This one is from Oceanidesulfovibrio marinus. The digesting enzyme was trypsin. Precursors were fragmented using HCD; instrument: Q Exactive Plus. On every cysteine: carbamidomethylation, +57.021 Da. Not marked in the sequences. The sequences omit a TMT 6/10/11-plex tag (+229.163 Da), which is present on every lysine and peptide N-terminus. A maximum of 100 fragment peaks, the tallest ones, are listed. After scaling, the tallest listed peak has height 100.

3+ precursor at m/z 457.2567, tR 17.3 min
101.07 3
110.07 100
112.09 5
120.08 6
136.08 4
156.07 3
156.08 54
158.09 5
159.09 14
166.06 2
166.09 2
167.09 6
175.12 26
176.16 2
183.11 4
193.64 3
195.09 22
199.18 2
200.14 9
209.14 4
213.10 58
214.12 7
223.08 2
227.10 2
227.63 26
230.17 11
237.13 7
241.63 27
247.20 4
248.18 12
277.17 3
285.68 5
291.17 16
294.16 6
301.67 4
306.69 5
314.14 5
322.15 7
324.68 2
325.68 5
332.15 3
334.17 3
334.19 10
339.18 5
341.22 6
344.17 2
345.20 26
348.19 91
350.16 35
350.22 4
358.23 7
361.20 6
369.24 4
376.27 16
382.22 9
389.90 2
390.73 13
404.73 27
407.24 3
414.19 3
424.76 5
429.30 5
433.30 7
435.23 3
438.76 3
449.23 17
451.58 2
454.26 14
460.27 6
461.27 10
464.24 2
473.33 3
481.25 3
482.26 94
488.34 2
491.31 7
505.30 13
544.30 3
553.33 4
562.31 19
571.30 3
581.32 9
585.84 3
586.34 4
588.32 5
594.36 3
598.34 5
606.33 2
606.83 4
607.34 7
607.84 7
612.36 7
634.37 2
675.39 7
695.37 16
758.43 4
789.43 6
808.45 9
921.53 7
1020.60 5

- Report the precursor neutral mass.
  The m/z less the proton mass (1.00728), all multiplied by 3, is 1368.748 Da.

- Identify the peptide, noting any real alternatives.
  DHVNILVHGH
How sure: 99%
Lower-ranked matches: n/a

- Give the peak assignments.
  156.08 (y1 +H), 213.10 (y2 +G), 350.16 (y3 +H), 449.23 (y4 +V), 562.31 (y5 +L), 675.39 (y6 +I), 789.43 (y7 +N), 345.20 (b1 +D), 482.26 (b2 +H), 241.63 (b2++), 581.32 (b3 +V), 291.17 (b3++), 695.37 (b4 +N), 348.19 (b4++), 808.45 (b5 +I), 404.73 (b5++), 921.53 (b6 +L), 461.27 (b6++), 1020.60 (b7 +V), 607.84 (b9++ +HG), 195.09 (y2-H2O), 332.15 (y3-H2O), 464.24 (b2-H2O), 339.18 (b4-H2O++), 454.26 (a2), 553.33 (a3), 451.58 (prec-NH3+++), 209.14 (int(HV-CO)), 214.12 (int(VN)), 237.13 (int(HV)), 294.16 (int(VHG)), 341.22 (int(NIL)), 350.22 (int(LVH)), 407.24 (int(LVHG)), 110.07 (H immonium), 230.17 (tag ion)

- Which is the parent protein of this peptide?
  Carbon monoxide dehydrogenase (cooS, A0ABX6NDV2), residues 257 to 266.